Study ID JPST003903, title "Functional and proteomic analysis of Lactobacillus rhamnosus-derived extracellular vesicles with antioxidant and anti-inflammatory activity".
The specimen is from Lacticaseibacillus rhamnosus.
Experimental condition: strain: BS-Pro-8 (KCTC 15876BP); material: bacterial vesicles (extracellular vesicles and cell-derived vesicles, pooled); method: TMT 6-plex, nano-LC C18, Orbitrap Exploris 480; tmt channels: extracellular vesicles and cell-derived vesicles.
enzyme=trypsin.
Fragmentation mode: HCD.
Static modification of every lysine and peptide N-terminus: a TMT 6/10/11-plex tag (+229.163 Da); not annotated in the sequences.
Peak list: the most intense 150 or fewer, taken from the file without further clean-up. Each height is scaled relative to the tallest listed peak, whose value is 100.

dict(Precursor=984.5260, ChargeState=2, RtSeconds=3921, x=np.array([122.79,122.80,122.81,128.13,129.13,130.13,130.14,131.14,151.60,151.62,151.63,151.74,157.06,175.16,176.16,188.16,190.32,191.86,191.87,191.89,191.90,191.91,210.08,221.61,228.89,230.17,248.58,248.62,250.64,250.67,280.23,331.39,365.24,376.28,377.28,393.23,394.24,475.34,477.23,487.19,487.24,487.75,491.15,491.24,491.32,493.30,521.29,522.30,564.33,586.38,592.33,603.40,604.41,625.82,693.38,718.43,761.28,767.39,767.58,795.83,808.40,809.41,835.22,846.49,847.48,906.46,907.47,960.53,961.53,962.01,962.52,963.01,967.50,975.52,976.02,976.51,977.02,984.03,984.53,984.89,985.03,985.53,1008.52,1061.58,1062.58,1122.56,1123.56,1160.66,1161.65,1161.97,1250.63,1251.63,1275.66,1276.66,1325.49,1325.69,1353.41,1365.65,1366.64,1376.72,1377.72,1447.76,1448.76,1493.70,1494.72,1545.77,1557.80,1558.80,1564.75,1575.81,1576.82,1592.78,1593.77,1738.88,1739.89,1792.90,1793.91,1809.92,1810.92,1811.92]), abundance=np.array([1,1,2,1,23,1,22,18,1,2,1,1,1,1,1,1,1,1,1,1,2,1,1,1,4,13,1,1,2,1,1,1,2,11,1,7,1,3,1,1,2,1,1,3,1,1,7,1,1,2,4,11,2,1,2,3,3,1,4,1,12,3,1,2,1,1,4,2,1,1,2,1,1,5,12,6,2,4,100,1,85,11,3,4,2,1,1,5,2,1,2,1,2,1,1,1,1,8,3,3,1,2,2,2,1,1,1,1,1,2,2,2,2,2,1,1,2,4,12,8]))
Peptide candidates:
  YQATDVTNQDQVK (prob. 99%)
Chemical formula: C79[13C]8H140N20[15N]2O29; Monoisotopic mass: 1967.0366 Da; Precursor error: +0.4 ppm; Bonds covered: 12 of 12; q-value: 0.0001; Observed mass: 1967.037 Da; Stretches of unproven order: none
What each peak is: 376.28 y1, 475.34 y2, 603.40 y3, 718.43 y4, 846.49 y5, 960.53 y6, 1061.58 y7, 1160.66 y8, 1376.72 y10, 1447.76 y11, 1575.81 y12, 393.23 b1, 521.29 b2, 592.33 b3, 693.38 b4, 808.40 b5, 907.47 b6, 1008.52 b7, 1122.56 b8, 1250.63 b9, 1365.65 b10, 1493.70 b11, 1592.78 b12, 586.38 y3-NH3, 1557.80 y12-H2O, 1558.80 y12-NH3, 365.24 a1, 493.30 a2, 564.33 a3, 975.52 precursor-H2O^2+, 976.02 precursor-NH3^2+, 984.53 precursor^2+, 230.17 tag ion, 128.13 reporter ion, 129.13 reporter ion, 130.13 reporter ion, 130.14 reporter ion, 131.14 reporter ion, 377.28 y1 isotope, 394.24 b1 isotope, 522.30 b2 isotope, 604.41 y3 isotope, 809.41 b5 isotope, 847.48 y5 isotope, 961.53 y6 isotope, 976.51 precursor-NH3^2+ isotope, 977.02 precursor-NH3^2+ 2nd isotope, 985.03 precursor^2+ isotope, 985.53 precursor^2+ 2nd isotope, 1062.58 y7 isotope, 1123.56 b8 isotope, 1161.65 y8 isotope, 1251.63 b9 isotope, 1366.64 b10 isotope, 1377.72 y10 isotope, 1448.76 y11 isotope, 1576.82 y12 isotope, 1593.77 b12 isotope